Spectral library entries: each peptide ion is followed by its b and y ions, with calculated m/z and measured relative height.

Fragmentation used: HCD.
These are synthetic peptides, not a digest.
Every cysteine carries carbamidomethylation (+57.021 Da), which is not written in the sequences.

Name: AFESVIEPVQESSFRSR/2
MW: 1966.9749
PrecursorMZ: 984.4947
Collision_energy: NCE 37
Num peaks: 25
175.119 20 y1
219.113 82 b2
262.151 13 y2
348.155 30 b3
418.252 3 y3
435.187 28 b4
498.746 3 y8++
534.256 10 b5
548.281 6 y9++
596.807 100 y10++
647.340 2 b6
661.328 10 y11++
717.870 12 y12++
739.385 16 y6
767.405 8 y13++
810.921 23 y14++
868.427 3 y7
875.442 5 y15++
948.976 6 y16++
996.486 7 y8
1095.554 3 y9
1192.607 37 y10
1321.650 12 y11
1434.734 11 y12
1620.834 3 y14

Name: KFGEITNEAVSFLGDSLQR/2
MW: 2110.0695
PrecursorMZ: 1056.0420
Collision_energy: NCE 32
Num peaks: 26
175.119 21 y1
276.171 12 b2
462.235 23 b4
503.294 86 y4
575.319 24 b5
618.321 7 y5
675.342 43 y6
788.426 24 y7
790.409 7 b7
919.452 13 b8
935.495 27 y8
990.489 15 b9
1022.527 100 y9
1089.557 20 b10
1121.595 42 y10
1176.589 6 b11
1192.632 63 y11
1321.675 26 y12
1323.658 6 b12
1435.718 37 y13
1436.742 32 b13
1536.765 63 y14
1608.790 8 b15
1649.849 17 y15
1835.913 13 y17
1982.982 6 y18

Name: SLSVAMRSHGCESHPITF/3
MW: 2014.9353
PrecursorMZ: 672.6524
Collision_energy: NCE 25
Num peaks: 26
166.086 6 y1
201.123 31 b2
267.134 26 y2
288.155 13 b3
387.224 2 b4
458.261 2 b5
477.271 27 y4
485.250 5 b9++
513.761 2 b10++
593.776 2 b11++
658.298 3 b12++
701.362 2 y6
701.814 4 b13++
714.328 4 y12++
770.343 53 b14++
779.848 9 y13++
815.367 28 y14++
818.870 4 b15++
830.404 2 y7
864.901 20 y15++
875.412 22 b16++
908.417 100 y16++
925.935 3 b17++
990.435 1 y8
1047.456 7 y9
1402.620 1 b13

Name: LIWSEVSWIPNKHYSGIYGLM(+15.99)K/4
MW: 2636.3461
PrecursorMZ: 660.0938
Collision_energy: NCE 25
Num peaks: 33
147.113 3 y1
227.175 30 b2
294.148 1 y2
413.255 2 b3
464.254 2 y4
500.287 1 b4
508.594 3 y13+++
524.263 1 y9++
546.289 1 y14+++
592.792 1 y10++
608.315 1 y15+++
627.317 3 y5
629.329 1 b5
637.326 3 y16+++
670.349 7 y17+++
671.019 1 b17+++
713.363 5 y18+++
728.398 2 b6
742.373 21 y19+++
762.387 32 y13++
797.423 3 y7
804.400 100 y20+++
818.929 6 y14++
842.095 6 y21+++
877.457 2 b14++
884.455 4 y8
911.969 4 y15++
955.485 9 y16++
1005.019 4 y17++
1006.025 1 b17++
1047.518 2 y9
1069.541 3 y18++
1113.057 4 y19++

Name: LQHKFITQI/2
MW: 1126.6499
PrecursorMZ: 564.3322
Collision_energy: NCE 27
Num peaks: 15
132.102 21 y1
242.150 85 b2
260.160 29 y2
361.208 29 y3
379.209 32 b3
443.761 73 y7++
498.785 65 b8++
507.304 14 b4
507.790 44 y8++
654.372 18 b5
749.456 29 y6
767.456 54 b6
868.504 31 b7
886.515 100 y7
996.562 20 b8

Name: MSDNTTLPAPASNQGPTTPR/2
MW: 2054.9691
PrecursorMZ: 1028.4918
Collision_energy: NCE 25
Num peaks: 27
219.080 1 b2
272.172 6 y2
334.107 1 b3
373.219 1 y3
448.150 2 b4
549.197 3 b5
563.286 2 y11++
571.320 2 y5
628.341 3 y6
647.331 3 y13++
650.245 2 b6
703.873 3 y14++
756.400 2 y7
763.329 8 b7
860.382 1 b8
870.443 1 y8
931.419 2 b9
957.475 3 y9
1028.512 10 y10
1099.509 1 b11
1125.565 24 y11
1196.602 3 y12
1293.655 100 y13
1406.739 8 y14
1507.786 5 y15
1608.834 1 y16
1784.812 1 b18

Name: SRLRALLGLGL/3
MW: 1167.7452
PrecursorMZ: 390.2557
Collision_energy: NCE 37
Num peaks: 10
132.102 81 y1
189.123 41 y2
257.166 16 b4++
292.685 8 b5++
349.227 15 b6++
405.769 10 b7++
434.280 100 b8++
490.822 21 b9++
519.333 15 b10++
867.552 22 b8

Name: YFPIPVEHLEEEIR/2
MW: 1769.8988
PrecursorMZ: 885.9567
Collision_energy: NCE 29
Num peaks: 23
175.119 3 y1
288.203 7 y2
311.139 24 b2
408.192 15 b3
417.246 1 y3
463.241 3 y7++
521.276 3 b4
527.762 4 y8++
546.288 2 y4
577.296 2 y9++
625.822 100 y10++
675.331 4 y5
682.364 3 y11++
730.891 28 y12++
788.415 5 y6
804.425 6 y13++
925.474 9 y7
1054.516 8 y8
1153.585 4 y9
1250.638 84 y10
1363.722 5 y11
1460.774 18 y12
1483.710 1 b12

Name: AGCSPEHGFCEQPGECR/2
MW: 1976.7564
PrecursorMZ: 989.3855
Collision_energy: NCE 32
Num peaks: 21
175.119 5 y1
289.096 8 b3
335.150 31 y2
618.266 80 y5
688.777 54 y11++
739.283 29 b7
746.325 24 y6
796.304 8 b8
801.825 75 y13++
845.341 22 y14++
875.368 5 y7
925.356 5 y15++
943.373 8 b9
953.867 8 y16++
1035.398 16 y8
1182.467 25 y9
1232.446 15 b11
1239.488 100 y10
1360.505 35 b12
1376.547 36 y11
1602.642 25 y13